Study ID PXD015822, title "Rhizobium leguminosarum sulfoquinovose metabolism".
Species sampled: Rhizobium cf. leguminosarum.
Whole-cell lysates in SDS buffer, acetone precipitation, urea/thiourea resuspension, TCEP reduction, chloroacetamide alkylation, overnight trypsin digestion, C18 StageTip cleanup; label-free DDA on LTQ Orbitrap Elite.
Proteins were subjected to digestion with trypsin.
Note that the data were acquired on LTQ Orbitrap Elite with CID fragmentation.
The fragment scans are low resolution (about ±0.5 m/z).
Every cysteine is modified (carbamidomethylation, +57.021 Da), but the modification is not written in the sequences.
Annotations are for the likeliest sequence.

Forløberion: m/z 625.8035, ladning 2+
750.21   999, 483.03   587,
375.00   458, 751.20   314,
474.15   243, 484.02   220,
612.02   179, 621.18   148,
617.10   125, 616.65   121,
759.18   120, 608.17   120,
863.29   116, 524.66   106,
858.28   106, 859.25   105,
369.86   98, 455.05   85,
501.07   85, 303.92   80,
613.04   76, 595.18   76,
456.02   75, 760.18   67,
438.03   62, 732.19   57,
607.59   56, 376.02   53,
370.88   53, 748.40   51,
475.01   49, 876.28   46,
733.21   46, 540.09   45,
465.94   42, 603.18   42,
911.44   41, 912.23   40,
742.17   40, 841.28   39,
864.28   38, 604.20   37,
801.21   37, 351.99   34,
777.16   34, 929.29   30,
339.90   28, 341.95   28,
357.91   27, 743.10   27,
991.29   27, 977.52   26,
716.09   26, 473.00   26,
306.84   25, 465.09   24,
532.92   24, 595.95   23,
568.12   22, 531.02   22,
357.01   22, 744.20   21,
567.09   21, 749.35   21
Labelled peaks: y2 +ER (303.92); y3 +A (375.00); y4 +V (474.15); y5 +F (621.18); y6 +E (750.21); y7 +I (863.29); b5 (501.07); b7 +EF (777.16); b8 +V (876.28); y3-H2O (357.01); y5-H2O (603.18); y6-H2O (732.19); b4-H2O (369.86); b5-H2O (483.03); b6-H2O (612.02); b7-H2O (759.18); b8-H2O (858.28); b9-H2O (929.29); precursor-H2O²⁺ (616.65); y3 M+1 (376.02); y4 M+1 (475.01); y6 M+1 (751.20); y7 M+1 (864.28)
First choice: EGSNIEFVAER
Probability: 99%
Mods: none; Formula: C53H83N15O20; Error: -1.1 ppm; Order not fixed by the main ion series: E1-N4, E10-R11